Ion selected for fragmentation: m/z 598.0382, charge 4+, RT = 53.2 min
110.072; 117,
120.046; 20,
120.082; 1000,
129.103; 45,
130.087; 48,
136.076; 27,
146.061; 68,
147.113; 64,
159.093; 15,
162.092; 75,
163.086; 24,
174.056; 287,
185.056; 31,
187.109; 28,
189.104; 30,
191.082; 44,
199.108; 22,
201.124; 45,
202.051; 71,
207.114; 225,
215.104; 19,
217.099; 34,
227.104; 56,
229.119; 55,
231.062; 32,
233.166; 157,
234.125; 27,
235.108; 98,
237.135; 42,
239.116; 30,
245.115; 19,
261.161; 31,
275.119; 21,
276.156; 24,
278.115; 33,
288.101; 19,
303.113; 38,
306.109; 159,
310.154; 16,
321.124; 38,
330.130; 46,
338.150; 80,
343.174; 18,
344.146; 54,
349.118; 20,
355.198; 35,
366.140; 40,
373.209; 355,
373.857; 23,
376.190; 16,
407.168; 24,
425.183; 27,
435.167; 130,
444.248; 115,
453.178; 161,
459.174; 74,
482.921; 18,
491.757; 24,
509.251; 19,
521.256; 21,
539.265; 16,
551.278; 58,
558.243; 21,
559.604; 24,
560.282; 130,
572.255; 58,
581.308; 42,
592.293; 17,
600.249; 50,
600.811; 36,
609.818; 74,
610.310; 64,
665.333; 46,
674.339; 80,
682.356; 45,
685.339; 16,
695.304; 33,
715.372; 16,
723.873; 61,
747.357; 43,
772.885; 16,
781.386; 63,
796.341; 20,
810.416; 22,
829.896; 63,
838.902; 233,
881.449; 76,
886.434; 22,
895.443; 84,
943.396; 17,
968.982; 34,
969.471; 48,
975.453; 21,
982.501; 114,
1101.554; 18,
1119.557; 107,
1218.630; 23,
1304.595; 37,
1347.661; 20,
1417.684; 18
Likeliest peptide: FSW[Dioxidation]FIDDVEVHTAQTHAPEK - 90%
Elemental formula: C108H153N27O35
Calculated mass: 2388.1022 Da
Error: +9.0 ppm
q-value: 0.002
Assigned peaks: y1 = 147.113, y2 = 276.156, y3 = 373.209, y3^2+ = 187.109, y4 = 444.248, y5 = 581.308, y6 = 682.356, y7 = 810.416, y8 = 881.449, y9 = 982.501, y9^2+ = 491.757, y10 = 1119.557, y10^2+ = 560.282, y10^3+ = 373.857, y11 = 1218.630, y11^2+ = 609.818, y12 = 1347.661, y12^2+ = 674.339, y13^2+ = 723.873, y13^3+ = 482.921, y14^2+ = 781.386, y14^3+ = 521.256, y15^2+ = 838.902, y15^3+ = 559.604, y16^2+ = 895.443, y17^2+ = 968.982, b2 = 235.108, b3 = 453.178, b4 = 600.249, b7 = 943.396, y1-H2O = 129.103, y1-NH3 = 130.087, y3-H2O = 355.198, y6-NH3 = 665.333, y10-H2O = 1101.554, y10-H2O^2+ = 551.278, y11-H2O^2+ = 600.811, y15-H2O^2+ = 829.896, y16-H2O^2+ = 886.434, b2-H2O = 217.099, b3-H2O = 435.167, a2 = 207.114, a3 = 425.183, a4 = 572.255, internal-PE-CO = 199.108, internal-ID-CO = 201.124, internal-DV = 215.104, internal-PE = 227.104, internal-ID = 229.119, internal-DD = 231.062, internal-FI-CO = 233.166, internal-VH = 237.135, internal-HT = 239.116, internal-FI = 261.161, internal-SW[Dioxidation]-CO = 278.115, internal-SW[Dioxidation]-H2O = 288.101, internal-SW[Dioxidation] = 306.109, internal-HTA = 310.154, internal-DDV = 330.130, internal-IDD = 344.146, internal-FID = 376.190, internal-DDVE = 459.174, imm H = 110.072, imm F = 120.082, imm W = 159.093

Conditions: The material is from Homo sapiens. Protease for the digest: trypsin. These are HCD spectra acquired on Q Exactive.